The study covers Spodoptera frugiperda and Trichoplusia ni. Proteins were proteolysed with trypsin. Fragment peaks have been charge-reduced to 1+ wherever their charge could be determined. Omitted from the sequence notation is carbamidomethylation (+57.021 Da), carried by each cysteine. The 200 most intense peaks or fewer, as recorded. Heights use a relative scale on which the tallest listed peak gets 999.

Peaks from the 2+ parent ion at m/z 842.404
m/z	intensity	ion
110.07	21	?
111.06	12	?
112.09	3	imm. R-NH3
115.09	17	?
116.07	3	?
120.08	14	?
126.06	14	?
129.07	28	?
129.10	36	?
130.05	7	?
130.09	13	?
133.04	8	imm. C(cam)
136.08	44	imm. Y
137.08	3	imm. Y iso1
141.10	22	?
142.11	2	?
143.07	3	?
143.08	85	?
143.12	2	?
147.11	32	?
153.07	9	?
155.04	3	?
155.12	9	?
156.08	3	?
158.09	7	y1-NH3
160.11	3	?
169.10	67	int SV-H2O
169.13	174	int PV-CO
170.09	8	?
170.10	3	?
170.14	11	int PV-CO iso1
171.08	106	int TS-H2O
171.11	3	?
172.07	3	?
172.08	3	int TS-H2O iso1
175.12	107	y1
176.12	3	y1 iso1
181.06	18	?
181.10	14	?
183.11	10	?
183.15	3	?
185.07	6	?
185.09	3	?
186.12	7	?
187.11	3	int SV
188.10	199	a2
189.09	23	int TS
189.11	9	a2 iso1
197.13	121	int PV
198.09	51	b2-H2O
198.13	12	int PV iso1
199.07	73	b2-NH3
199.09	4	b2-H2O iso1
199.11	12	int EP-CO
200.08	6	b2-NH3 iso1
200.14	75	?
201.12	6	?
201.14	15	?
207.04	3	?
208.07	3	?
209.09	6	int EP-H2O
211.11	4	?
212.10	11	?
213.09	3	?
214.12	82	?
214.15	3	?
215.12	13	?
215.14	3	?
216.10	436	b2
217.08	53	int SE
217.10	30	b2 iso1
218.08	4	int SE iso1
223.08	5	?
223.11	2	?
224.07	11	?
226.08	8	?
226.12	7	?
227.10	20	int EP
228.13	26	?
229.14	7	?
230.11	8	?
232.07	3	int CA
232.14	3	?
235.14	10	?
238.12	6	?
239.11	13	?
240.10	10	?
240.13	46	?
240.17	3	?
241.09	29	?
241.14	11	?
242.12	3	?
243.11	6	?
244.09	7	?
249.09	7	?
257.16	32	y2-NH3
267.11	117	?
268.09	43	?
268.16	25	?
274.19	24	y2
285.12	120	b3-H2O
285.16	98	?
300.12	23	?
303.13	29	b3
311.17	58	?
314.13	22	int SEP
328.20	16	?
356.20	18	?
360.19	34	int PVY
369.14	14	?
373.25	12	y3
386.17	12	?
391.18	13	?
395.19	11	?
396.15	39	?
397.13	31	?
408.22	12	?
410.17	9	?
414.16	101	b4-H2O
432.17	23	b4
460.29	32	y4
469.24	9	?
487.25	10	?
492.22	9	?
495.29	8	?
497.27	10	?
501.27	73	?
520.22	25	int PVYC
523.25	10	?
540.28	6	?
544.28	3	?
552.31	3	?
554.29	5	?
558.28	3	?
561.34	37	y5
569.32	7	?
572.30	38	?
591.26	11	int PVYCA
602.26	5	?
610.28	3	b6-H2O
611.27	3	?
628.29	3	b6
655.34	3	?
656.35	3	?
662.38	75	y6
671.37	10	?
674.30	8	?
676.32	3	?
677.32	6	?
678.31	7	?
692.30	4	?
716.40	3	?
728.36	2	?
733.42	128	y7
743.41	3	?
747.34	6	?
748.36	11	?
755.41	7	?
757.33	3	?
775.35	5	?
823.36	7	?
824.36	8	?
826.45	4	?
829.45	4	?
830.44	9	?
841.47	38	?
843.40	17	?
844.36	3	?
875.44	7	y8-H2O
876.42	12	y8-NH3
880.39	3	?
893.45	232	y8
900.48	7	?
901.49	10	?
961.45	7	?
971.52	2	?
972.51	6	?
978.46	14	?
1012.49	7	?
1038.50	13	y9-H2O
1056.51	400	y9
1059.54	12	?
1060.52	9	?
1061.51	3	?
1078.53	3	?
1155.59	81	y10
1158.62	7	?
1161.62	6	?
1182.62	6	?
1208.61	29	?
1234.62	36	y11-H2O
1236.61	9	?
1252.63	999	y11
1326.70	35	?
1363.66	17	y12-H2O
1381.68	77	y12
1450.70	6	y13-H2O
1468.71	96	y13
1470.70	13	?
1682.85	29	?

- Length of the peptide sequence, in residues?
  15 residues in total.

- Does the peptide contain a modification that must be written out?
  Nope.

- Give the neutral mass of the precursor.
  It is 1682.793 Da, since (m/z − 1.00728) × 2 gives that value.

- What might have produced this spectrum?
  1. NTSEPVYCATTSVVR - secure, 99%